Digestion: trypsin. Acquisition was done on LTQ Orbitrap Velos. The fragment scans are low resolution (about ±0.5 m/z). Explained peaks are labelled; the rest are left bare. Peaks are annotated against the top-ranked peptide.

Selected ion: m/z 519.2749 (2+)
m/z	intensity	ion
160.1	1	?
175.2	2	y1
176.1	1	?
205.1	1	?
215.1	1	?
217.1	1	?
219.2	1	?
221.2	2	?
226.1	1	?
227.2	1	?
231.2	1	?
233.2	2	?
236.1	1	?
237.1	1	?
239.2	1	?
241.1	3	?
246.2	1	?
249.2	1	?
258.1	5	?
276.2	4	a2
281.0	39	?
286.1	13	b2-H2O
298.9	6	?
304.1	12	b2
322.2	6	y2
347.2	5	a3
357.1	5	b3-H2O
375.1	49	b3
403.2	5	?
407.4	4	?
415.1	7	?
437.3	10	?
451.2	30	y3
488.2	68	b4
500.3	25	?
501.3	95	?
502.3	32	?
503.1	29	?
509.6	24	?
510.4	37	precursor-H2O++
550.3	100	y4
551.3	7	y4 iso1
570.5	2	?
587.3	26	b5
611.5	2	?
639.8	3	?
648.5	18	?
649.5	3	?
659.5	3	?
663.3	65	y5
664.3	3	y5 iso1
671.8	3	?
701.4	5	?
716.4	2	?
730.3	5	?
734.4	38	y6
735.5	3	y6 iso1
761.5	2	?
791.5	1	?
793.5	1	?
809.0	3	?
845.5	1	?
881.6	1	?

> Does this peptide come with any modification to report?
Yes. Modification list: acetylation on the N-terminus.

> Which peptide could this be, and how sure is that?
#1 [Acetyl]-NFALVEFR	0.85
#2 another sequence or form	0.15